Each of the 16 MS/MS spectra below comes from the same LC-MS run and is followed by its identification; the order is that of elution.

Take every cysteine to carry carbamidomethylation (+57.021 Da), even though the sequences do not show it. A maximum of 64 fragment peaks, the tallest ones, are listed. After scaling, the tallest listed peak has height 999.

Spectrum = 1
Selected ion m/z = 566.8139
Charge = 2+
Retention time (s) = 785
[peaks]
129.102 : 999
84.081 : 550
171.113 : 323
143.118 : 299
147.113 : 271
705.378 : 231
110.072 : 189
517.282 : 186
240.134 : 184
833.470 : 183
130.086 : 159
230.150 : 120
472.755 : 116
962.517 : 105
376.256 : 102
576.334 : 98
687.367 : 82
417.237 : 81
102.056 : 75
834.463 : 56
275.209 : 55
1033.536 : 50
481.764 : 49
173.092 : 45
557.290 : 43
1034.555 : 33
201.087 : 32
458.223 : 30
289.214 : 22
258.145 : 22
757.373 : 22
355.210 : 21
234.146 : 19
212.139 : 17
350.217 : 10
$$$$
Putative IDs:
1) VAEKEAETKK, 0.99
Formula: C48H85N13O18
Monoisotopic mass: 1131.6136 Da
Explained intensity: 93%
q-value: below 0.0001
Measured neutral mass: 1131.613 Da
Assigned peaks: y(1)-H2O+ 129.10 | imm. K-NH3 84.08 | b(2)+ 171.11 | a(2)+ 143.12 | y(1)+ 147.11 | y(6)+ 705.38 | y(9)++ 517.28 | internal EK-H2O 240.13 | y(7)+ 833.47 | y(1)-NH3+ 130.09 | internal TK 230.15 | y(8)-H2O++ 472.76 | y(8)+ 962.52 | y(3)+ 376.26 | y(5)+ 576.33 | y(6)-H2O+ 687.37 | y(7)++ 417.24 | imm. E 102.06 | y(2)+ 275.21 | y(9)+ 1033.54 | y(8)++ 481.76 | internal AE-CO 173.09 | b(5)+ 557.29 | internal AE 201.09 | internal AEKE 458.22 | internal EK 258.15 | b(7)+ 757.37 | internal TK-H2O 212.14

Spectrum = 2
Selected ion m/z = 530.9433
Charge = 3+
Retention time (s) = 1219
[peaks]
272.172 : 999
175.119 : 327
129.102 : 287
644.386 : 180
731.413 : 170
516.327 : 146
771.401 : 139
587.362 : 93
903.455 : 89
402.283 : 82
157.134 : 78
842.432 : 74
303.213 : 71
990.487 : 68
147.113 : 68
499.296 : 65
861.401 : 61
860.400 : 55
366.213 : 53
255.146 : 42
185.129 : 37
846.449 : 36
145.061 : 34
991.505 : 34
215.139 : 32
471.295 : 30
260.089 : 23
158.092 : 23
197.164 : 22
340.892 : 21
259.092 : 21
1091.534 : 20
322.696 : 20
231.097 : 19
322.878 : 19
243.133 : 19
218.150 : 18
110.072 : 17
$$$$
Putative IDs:
1) KLEETSGDSGANVKR, 0.99
Formula: C64H111N21O26
Monoisotopic mass: 1589.8009 Da
Explained intensity: 46%
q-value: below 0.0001
Measured neutral mass: 1589.808 Da
Assigned peaks: y(1)+ 175.12 | y(6)+ 644.39 | y(7)+ 731.41 | y(4)+ 516.33 | y(5)+ 587.36 | y(9)+ 903.46 | y(3)+ 402.28 | y(2)+ 303.21 | y(10)+ 990.49 | y(4)-NH3+ 499.30 | b(8)+ 860.40 | y(7)++ 366.21 | y(8)+ 846.45 | internal SG 145.06 | internal LE-CO 215.14 | internal SGD 260.09 | y(1)-NH3+ 158.09 | internal EE 259.09 | y(11)+ 1091.53 | y(6)++ 322.70 | internal ET 231.10 | internal LE 243.13

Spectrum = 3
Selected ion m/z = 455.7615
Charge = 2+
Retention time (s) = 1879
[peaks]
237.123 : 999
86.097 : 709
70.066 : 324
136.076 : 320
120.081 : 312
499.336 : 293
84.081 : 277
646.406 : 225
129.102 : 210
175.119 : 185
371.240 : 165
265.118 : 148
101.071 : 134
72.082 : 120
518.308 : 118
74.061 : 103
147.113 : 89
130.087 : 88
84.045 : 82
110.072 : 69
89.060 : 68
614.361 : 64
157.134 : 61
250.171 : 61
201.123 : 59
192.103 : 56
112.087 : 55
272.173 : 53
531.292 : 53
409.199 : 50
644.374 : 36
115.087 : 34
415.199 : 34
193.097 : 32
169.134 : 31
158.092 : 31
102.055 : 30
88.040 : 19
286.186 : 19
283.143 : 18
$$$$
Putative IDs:
1) TYFPVRK, 0.85
Formula: C44H67N11O10
Monoisotopic mass: 909.5072 Da
Explained intensity: 62%
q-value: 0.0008
Measured neutral mass: 909.508 Da
Assigned peaks: a(2)+ 237.12 | imm. P 70.07 | imm. Y 136.08 | imm. F 120.08 | y(4)+ 499.34 | imm. K-NH3 84.08 | y(5)+ 646.41 | y(1)-H2O+ 129.10 | b(2)+ 265.12 | imm. V 72.08 | a(1)+ 74.06 | y(1)+ 147.11 | y(1)-NH3+ 130.09 | y(4)++ 250.17 | imm. R-NH3 112.09 | y(2)-NH3+ 286.19

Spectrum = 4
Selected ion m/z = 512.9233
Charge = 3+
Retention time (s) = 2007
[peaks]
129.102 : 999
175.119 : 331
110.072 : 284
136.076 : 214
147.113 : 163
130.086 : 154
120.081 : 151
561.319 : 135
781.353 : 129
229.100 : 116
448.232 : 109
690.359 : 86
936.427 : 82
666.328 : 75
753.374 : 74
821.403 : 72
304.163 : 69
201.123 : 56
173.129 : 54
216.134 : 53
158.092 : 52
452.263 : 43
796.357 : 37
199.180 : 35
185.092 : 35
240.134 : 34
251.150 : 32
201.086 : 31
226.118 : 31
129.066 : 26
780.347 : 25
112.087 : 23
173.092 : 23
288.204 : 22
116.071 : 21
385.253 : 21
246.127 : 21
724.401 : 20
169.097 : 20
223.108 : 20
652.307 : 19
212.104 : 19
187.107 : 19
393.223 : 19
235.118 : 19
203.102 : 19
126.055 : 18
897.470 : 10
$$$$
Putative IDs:
1) SKQEKDMEICIR, 0.99
Formula: C62H109N19O22S2
Monoisotopic mass: 1535.7436 Da
Explained intensity: 24%
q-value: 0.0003
Measured neutral mass: 1535.748 Da
Assigned peaks: y(1)+ 175.12 | y(4)+ 561.32 | y(3)+ 448.23 | y(5)+ 690.36 | y(7)+ 936.43 | y(6)+ 821.40 | b(2)+ 216.13 | y(1)-NH3+ 158.09 | imm. R-NH3 112.09 | y(2)+ 288.20 | y(10)-H2O++ 652.31

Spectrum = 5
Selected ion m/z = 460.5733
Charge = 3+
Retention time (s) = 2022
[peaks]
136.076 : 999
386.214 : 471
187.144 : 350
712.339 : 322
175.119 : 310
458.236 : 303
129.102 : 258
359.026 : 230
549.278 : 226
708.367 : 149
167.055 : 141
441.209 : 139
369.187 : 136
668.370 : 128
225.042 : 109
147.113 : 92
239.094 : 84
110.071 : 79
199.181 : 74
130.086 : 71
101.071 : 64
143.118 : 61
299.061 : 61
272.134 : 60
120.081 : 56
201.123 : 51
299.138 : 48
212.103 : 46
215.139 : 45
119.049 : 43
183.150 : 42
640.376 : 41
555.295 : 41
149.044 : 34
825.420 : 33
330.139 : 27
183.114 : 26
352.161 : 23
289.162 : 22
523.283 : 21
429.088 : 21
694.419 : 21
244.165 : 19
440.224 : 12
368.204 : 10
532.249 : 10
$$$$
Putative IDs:
1) KSGNAPIYYPNR, 0.99
Formula: C62H94N18O18
Monoisotopic mass: 1378.6993 Da
Explained intensity: 59%
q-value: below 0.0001
Measured neutral mass: 1378.698 Da
Assigned peaks: imm. Y 136.08 | y(3)+ 386.21 | y(5)+ 712.34 | y(1)+ 175.12 | b(5)+ 458.24 | y(4)+ 549.28 | b(5)-NH3+ 441.21 | b(4)-H2O+ 369.19 | b(7)+ 668.37 | y(2)-NH3+ 272.13 | internal PN 212.10 | a(7)+ 640.38 | y(6)+ 825.42 | internal SGNA 330.14 | y(2)+ 289.16 | b(5)-H2O+ 440.22 | y(3)-H2O+ 368.20 | y(4)-NH3+ 532.25

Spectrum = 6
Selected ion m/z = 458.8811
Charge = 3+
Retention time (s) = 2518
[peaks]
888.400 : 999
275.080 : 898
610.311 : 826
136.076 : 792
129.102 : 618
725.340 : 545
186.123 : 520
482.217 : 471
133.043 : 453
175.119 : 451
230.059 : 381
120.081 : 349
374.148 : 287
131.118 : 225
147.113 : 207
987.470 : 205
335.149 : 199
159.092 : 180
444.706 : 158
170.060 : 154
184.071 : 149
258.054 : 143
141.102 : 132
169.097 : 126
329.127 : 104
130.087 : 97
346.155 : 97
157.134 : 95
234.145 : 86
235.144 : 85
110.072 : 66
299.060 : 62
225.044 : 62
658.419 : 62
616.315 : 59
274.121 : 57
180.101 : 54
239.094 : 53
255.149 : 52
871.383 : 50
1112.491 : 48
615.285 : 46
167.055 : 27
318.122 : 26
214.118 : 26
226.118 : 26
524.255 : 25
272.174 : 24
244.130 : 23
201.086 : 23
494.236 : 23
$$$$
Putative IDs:
1) ICNVYDKFCR, 0.99
Formula: C59H91N17O17S2
Monoisotopic mass: 1373.6220 Da
Explained intensity: 67%
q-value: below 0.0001
Measured neutral mass: 1373.621 Da
Assigned peaks: y(6)+ 888.40 | internal CN 275.08 | y(4)+ 610.31 | imm. Y 136.08 | y(5)+ 725.34 | internal NV-CO 186.12 | y(3)+ 482.22 | imm. C(cam) 133.04 | y(1)+ 175.12 | imm. F 120.08 | internal CNV 374.15 | y(7)+ 987.47 | y(2)+ 335.15 | y(6)++ 444.71 | b(2)+ 274.12 | y(6)-NH3+ 871.38 | y(2)-NH3+ 318.12 | internal NV 214.12 | internal DK 244.13 | y(7)++ 494.24

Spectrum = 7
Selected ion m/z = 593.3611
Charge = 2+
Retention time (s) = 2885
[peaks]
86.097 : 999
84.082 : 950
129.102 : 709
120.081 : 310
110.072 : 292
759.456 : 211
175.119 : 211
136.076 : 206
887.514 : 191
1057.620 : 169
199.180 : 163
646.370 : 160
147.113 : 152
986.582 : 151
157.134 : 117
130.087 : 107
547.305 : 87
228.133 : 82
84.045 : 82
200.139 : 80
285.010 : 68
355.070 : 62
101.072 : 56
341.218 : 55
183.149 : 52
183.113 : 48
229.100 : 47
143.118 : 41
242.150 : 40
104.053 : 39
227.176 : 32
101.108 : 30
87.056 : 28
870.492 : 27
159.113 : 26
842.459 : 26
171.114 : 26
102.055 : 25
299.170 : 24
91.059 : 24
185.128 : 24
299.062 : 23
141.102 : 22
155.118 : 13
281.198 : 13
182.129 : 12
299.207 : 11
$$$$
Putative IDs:
1) KAVQLVLQMR, 0.99
Formula: C52H96N16O13S
Monoisotopic mass: 1184.7063 Da
Explained intensity: 57%
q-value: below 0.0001
Measured neutral mass: 1184.708 Da
Assigned peaks: imm. L/I 86.10 | imm. K-NH3 84.08 | y(6)+ 759.46 | y(1)+ 175.12 | y(7)+ 887.51 | y(9)+ 1057.62 | y(5)+ 646.37 | y(8)+ 986.58 | y(4)+ 547.31 | imm. Q-NH3 84.05 | b(2)+ 200.14 | imm. Q 101.07 | internal VQL 341.22 | b(2)-NH3+ 183.11 | imm. M 104.05 | a(1)+ 101.11 | y(7)-NH3+ 870.49 | internal AVQ 299.17 | b(3)-H2O+ 281.20 | b(2)-H2O+ 182.13 | b(3)+ 299.21

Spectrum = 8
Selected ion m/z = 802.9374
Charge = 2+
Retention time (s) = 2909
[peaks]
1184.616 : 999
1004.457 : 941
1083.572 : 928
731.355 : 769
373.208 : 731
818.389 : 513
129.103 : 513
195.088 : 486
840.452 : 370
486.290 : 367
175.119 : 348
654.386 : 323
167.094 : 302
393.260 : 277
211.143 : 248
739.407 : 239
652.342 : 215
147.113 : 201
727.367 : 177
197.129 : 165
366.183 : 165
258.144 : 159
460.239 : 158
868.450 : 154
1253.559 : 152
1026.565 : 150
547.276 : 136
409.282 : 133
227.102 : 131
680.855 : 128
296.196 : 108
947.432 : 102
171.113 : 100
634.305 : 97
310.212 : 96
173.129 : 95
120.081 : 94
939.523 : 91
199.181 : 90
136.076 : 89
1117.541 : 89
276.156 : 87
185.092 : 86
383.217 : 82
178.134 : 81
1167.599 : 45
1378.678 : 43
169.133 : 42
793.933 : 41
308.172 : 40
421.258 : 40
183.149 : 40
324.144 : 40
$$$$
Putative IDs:
1) LLGHTGSVLCLAAHR, 0.99
Formula: C69H117N23O19S
Monoisotopic mass: 1603.8617 Da
Explained intensity: 34%
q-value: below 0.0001
Measured neutral mass: 1603.860 Da
Assigned peaks: y(11)+ 1184.62 | y(10)+ 1083.57 | y(7)+ 840.45 | y(1)+ 175.12 | a(4)+ 393.26 | y(12)-H2O++ 652.34 | y(6)+ 727.37 | y(3)-NH3+ 366.18 | y(9)+ 1026.57 | y(13)-H2O++ 680.86 | y(8)+ 939.52 | a(2)+ 199.18 | y(3)+ 383.22 | y(11)-NH3+ 1167.60 | y(13)+ 1378.68 | precursor-H2O++ 793.93 | internal LGH 308.17 | b(4)+ 421.26

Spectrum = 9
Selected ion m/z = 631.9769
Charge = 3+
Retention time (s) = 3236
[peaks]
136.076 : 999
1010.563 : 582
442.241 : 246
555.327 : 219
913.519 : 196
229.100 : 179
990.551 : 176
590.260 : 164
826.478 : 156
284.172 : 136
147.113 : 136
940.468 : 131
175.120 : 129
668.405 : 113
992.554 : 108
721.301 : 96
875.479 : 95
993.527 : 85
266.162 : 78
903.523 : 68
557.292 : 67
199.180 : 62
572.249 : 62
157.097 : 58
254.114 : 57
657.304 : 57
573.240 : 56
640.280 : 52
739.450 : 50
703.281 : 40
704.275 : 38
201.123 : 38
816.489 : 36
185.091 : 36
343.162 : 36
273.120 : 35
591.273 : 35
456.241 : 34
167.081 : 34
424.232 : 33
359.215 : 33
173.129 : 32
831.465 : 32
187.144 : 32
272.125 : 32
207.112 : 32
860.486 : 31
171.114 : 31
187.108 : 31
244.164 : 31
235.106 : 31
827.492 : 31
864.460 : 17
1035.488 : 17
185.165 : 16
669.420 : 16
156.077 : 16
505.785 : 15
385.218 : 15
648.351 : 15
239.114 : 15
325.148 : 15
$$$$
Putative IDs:
1) LGM[Oxidation]GTNMYPSSALLGTHK, 0.95
Formula: C81H132N22O26S2
Monoisotopic mass: 1892.9125 Da
Explained intensity: 72%
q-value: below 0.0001
Measured neutral mass: 1892.909 Da
Assigned peaks: imm. Y 136.08 | y(10)+ 1010.56 | y(4)+ 442.24 | y(5)+ 555.33 | y(9)+ 913.52 | b(6)+ 590.26 | y(8)+ 826.48 | y(2)+ 284.17 | y(1)+ 147.11 | y(6)+ 668.41 | y(10)-H2O+ 992.55 | b(7)+ 721.30 | y(10)-NH3+ 993.53 | y(2)-H2O+ 266.16 | b(6)-H2O+ 572.25 | internal PS-CO 157.10 | internal PSS-H2O 254.11 | b(7)-CH4SO+ 657.30 | b(6)-NH3+ 573.24 | y(7)+ 739.45 | b(7)-NH3+ 704.28 | internal PS 185.09 | internal PSSA 343.16 | internal GTN 273.12 | internal PS-H2O 167.08 | y(4)-H2O+ 424.23 | internal PSS 272.13 | b(2)+ 171.11 | y(10)++ 505.79 | y(3)+ 385.22 | internal TH 239.11

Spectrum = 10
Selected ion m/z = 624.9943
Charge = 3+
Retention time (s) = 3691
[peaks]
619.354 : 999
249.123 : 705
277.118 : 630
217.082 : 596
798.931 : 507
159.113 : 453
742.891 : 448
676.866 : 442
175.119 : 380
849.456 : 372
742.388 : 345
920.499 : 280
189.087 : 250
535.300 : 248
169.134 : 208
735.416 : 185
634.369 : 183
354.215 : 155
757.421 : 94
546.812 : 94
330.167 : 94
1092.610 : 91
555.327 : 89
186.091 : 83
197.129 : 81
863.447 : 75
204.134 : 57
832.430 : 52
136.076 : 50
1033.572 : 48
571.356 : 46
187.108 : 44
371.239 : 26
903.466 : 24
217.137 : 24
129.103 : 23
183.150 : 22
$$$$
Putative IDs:
1) FELMDGAPVRGESIPVR, 0.99
Formula: C82H133N23O25S
Monoisotopic mass: 1871.9564 Da
Explained intensity: 75%
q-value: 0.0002
Measured neutral mass: 1871.961 Da
Assigned peaks: y(12)++ 619.35 | a(2)+ 249.12 | b(2)+ 277.12 | internal ES 217.08 | y(15)++ 798.93 | y(14)++ M+1 742.89 | y(13)++ 676.87 | y(1)+ 175.12 | y(14)++ 742.39 | internal ES-CO 189.09 | internal PV-CO 169.13 | y(3)-NH3+ 354.22 | y(7)+ 757.42 | y(10)-NH3++ 546.81 | internal ESI 330.17 | y(10)-NH3+ 1092.61 | y(10)++ 555.33 | internal PV 197.13 | y(16)++ 863.45 | y(5)+ 571.36 | y(3)+ 371.24

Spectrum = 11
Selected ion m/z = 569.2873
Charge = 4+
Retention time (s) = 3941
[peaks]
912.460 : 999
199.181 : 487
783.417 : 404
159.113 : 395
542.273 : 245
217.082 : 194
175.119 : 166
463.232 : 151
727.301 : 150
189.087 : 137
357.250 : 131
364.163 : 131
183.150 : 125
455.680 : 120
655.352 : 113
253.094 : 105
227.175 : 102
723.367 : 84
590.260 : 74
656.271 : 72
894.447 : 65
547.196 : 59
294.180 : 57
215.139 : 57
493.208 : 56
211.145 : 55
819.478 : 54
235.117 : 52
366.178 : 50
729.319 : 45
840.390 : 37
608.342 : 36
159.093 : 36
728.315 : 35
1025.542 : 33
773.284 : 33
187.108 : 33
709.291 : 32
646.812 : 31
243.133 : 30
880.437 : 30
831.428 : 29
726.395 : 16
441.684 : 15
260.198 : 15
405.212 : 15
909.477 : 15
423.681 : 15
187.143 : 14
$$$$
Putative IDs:
1) HDFM[Oxidation]PEHVLGLYPHIDPLK, 0.90
Formula: C106H156N26O28S
Monoisotopic mass: 2273.1303 Da
Explained intensity: 12%
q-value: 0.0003
Measured neutral mass: 2273.120 Da
Assigned peaks: y(3)+ 357.25 | b(7)++ 455.68 | b(2)+ 253.09 | b(10)++ 590.26 | b(4)+ 547.20 | y(7)+ 819.48 | b(6)+ 773.28 | b(6)-CH4SO+ 709.29 | b(11)++ 646.81 | y(2)+ 260.20

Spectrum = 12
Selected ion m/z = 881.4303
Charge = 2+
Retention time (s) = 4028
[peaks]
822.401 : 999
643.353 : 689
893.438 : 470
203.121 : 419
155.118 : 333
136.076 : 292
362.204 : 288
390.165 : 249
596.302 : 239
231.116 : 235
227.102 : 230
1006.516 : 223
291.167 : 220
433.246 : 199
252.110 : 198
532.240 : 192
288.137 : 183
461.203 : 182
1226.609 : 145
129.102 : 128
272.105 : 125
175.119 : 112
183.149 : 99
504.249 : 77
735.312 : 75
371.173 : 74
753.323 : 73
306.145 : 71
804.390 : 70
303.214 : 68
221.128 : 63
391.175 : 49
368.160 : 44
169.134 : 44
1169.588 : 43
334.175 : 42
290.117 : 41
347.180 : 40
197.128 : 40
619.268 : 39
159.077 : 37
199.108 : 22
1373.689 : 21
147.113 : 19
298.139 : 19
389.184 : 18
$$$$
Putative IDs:
1) VMGTFGYLAPEYAASGK, 0.99
Formula: C81H120N18O24S
Monoisotopic mass: 1760.8444 Da
Explained intensity: 73%
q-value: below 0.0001
Measured neutral mass: 1760.846 Da
Assigned peaks: y(8)+ 822.40 | y(9)+ 893.44 | a(2)+ 203.12 | imm. Y 136.08 | y(4)+ 362.20 | internal PEY 390.17 | y(6)+ 596.30 | b(2)+ 231.12 | internal PE 227.10 | y(10)+ 1006.52 | y(3)+ 291.17 | y(5)+ 433.25 | internal PEYAA 532.24 | b(3)+ 288.14 | internal APEY 461.20 | y(12)+ 1226.61 | y(1)-H2O+ 129.10 | internal MGT-H2O 272.11 | b(4)-H2O+ 371.17 | internal GTF 306.15 | y(8)-H2O+ 804.39 | internal FGY 368.16 | y(11)+ 1169.59 | internal GYL 334.18 | internal MGT 290.12 | internal GT 159.08 | internal PE-CO 199.11 | y(13)+ 1373.69 | y(1)+ 147.11 | internal APE 298.14 | b(4)+ 389.18

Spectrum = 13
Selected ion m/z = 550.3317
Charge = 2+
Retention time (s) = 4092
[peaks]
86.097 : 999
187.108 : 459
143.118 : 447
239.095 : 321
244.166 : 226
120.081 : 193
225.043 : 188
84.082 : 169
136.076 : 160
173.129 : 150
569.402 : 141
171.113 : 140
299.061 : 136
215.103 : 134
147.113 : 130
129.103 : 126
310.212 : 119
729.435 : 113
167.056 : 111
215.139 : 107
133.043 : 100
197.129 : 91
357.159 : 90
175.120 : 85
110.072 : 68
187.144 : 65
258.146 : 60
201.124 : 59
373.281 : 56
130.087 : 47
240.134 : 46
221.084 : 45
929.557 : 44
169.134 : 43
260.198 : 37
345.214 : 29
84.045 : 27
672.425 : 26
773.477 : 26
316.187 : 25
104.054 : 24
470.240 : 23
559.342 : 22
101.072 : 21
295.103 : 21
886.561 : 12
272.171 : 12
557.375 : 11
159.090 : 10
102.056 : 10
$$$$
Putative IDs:
1) GLSLCPVLLK, 0.99
Formula: C50H90N12O13S
Monoisotopic mass: 1098.6471 Da
Explained intensity: 49%
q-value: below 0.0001
Measured neutral mass: 1098.649 Da
Assigned peaks: imm. L/I 86.10 | a(2)+ 143.12 | imm. K-NH3 84.08 | y(5)+ 569.40 | b(2)+ 171.11 | y(1)+ 147.11 | y(1)-H2O+ 129.10 | internal PVL 310.21 | y(6)+ 729.44 | imm. C(cam) 133.04 | internal CPV 357.16 | b(3)+ 258.15 | y(3)+ 373.28 | y(1)-NH3+ 130.09 | b(3)-H2O+ 240.13 | y(8)+ 929.56 | y(2)+ 260.20
Probably mixed in: DVLTITLTPK [z=2] - b(2)+ 215.10 | y(2)+ 244.17 | y(3)+ 345.21 | y(5)+ 559.34 | y(7)+ 773.48 | y(8)+ 886.56

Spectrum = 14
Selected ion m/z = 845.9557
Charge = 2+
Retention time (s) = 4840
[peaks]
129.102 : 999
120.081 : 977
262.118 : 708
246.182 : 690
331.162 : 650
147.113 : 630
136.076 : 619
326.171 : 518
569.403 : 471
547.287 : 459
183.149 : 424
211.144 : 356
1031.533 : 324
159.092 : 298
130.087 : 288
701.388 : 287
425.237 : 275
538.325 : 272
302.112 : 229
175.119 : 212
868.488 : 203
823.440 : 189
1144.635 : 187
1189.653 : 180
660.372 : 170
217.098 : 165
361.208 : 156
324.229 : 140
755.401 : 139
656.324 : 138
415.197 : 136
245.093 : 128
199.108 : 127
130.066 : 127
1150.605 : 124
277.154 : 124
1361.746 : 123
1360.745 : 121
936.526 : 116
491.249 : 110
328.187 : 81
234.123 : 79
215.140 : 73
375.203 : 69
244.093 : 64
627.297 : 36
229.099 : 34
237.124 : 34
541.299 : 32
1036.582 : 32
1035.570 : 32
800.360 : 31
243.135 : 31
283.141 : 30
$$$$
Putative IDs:
1) KSDPIDVLYIWDVK, 0.99
Formula: C80H123N17O23
Monoisotopic mass: 1689.8978 Da
Explained intensity: 73%
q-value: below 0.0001
Measured neutral mass: 1689.897 Da
Assigned peaks: y(1)-H2O+ 129.10 | y(2)+ 246.18 | b(3)+ 331.16 | y(1)+ 147.11 | imm. Y 136.08 | internal DPI 326.17 | y(4)+ 547.29 | internal PI-CO 183.15 | internal PI 211.14 | b(9)+ 1031.53 | imm. W 159.09 | y(1)-NH3+ 130.09 | internal PIDVLY 701.39 | internal PIDV 425.24 | internal PIDVL 538.33 | internal WD 302.11 | b(8)+ 868.49 | y(6)+ 823.44 | b(10)+ 1144.64 | y(5)+ 660.37 | y(3)+ 361.21 | b(7)+ 755.40 | b(6)+ 656.32 | internal IWD 415.20 | b(2)-NH3+ 199.11 | y(9)+ 1150.61 | internal LY 277.15 | y(11)+ M+1 1361.75 | y(11)+ 1360.75 | y(7)+ 936.53 | internal DVLY 491.25 | internal IDV 328.19 | b(5)+ 541.30 | y(8)+ M+1 1036.58 | y(8)+ 1035.57

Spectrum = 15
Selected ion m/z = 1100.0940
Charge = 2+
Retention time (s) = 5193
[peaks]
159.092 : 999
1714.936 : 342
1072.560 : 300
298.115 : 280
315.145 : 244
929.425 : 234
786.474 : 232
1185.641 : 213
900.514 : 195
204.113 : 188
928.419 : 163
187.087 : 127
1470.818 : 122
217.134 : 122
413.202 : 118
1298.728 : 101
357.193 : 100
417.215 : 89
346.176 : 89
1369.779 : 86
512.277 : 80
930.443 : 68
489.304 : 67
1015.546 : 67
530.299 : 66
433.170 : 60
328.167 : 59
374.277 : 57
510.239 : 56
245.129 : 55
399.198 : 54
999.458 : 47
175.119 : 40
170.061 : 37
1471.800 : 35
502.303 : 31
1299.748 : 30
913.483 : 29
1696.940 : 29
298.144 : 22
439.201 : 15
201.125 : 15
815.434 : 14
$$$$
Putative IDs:
1) GLWQPFTALLGDNPSIDVKK, 0.99
Formula: C102H159N25O29
Monoisotopic mass: 2198.1736 Da
Explained intensity: 71%
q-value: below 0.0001
Measured neutral mass: 2198.173 Da
Assigned peaks: imm. W 159.09 | y(16)+ 1714.94 | y(10)+ 1072.56 | internal WQ 315.15 | y(7)+ 786.47 | y(11)+ 1185.64 | y(8)+ 900.51 | y(14)+ 1470.82 | internal PF-CO 217.13 | internal PSID 413.20 | y(12)+ 1298.73 | b(3)+ 357.19 | internal PFTA 417.22 | internal PFT 346.18 | y(13)+ 1369.78 | y(4)+ 489.30 | y(9)+ 1015.55 | internal PFTAL 530.30 | internal PFT-H2O 328.17 | y(3)+ 374.28 | internal PF 245.13 | y(17)-NH3++ 913.48 | y(16)-H2O+ 1696.94 | internal SI 201.13

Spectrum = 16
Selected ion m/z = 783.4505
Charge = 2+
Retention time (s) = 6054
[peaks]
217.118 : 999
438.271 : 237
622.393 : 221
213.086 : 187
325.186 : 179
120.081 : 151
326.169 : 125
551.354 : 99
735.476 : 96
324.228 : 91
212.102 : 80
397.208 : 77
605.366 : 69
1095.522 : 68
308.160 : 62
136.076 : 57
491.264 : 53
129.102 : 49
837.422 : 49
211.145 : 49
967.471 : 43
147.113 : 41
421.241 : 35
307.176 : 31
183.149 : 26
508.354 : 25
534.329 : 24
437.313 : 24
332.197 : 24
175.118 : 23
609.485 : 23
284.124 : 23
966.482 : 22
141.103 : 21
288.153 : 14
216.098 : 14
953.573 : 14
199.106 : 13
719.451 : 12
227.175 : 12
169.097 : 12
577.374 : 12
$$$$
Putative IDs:
1) NPLLIAIFAPDLAPT, 0.99
Formula: C75H120N16O20
Monoisotopic mass: 1564.8865 Da
Explained intensity: 86%
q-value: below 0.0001
Measured neutral mass: 1564.886 Da
Assigned peaks: y(2)+ 217.12 | b(4)+ 438.27 | b(6)+ 622.39 | internal PD 213.09 | b(3)+ 325.19 | imm. F 120.08 | internal PDL 326.17 | b(5)+ 551.35 | b(7)+ 735.48 | internal PLL 324.23 | b(2)+ 212.10 | internal APDL 397.21 | b(6)-NH3+ 605.37 | b(3)-NH3+ 308.16 | internal PL 211.15 | b(4)-NH3+ 421.24 | b(3)-H2O+ 307.18 | internal PL-CO 183.15 | b(5)-NH3+ 534.33 | internal PLLI 437.31 | internal AIF 332.20 | internal APD 284.12 | internal AP-CO 141.10 | y(3)+ 288.15 | b(9)+ 953.57 | y(2)-H2O+ 199.11 | internal LL 227.18 | internal AP 169.10

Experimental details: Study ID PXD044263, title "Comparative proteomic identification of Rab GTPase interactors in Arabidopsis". Sample: Arabidopsis thaliana. Sample conditions: strain: Col-0; material: roots; treatment: naphthyl acetic acid; dose: 5 µM; time: 3 days after treatment (17 days growth); medium: 0.3x Murashige and Skoog, 1% sucrose, liquid; extract: anti-GFP co-immunoprecipitation of crosslinked microsomes. Protein cleavage by trypsin. MS used: Q Exactive.